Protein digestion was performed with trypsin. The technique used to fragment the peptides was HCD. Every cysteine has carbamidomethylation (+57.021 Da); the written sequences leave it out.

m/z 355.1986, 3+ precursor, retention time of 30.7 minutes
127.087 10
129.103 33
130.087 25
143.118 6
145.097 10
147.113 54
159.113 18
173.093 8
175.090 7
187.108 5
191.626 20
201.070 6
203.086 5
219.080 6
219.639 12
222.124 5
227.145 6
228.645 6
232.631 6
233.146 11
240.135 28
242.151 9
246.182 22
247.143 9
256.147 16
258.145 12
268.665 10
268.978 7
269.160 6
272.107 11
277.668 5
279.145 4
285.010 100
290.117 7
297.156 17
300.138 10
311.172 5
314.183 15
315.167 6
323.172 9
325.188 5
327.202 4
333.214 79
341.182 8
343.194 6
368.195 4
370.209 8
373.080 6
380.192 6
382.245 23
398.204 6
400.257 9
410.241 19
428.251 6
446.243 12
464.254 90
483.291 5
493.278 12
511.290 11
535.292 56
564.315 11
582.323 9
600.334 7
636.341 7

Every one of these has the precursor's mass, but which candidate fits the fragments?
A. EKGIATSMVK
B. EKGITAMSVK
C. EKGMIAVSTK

B fits best. The b and y ions that match come to 9 for A, 11 for B and 3 for C.

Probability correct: 99%
Fragment assignments: 147.113: y1; 246.182: y2; 333.214: y3; 464.254: y4; 232.631: y4 2+; 535.292: y5; 636.341: y6; 258.145: b2; 315.167: b3; 428.251: b4; 600.334: b6; 129.103: y1-H2O; 130.087: y1-NH3; 446.243: y4-H2O; 240.135: b2-H2O; 297.156: b3-H2O; 410.241: b4-H2O; 511.290: b5-H2O; 256.147: b5-H2O 2+; 582.323: b6-H2O; 400.257: a4; 145.097: internal TA-CO; 159.113: internal SV-CO; 173.093: internal TA; 175.090: internal AM-CO; 187.108: internal SV; 201.070: internal MS-H2O; 203.086: internal AM; 219.080: internal MS; 272.107: internal AMS-H2O; 290.117: internal AMS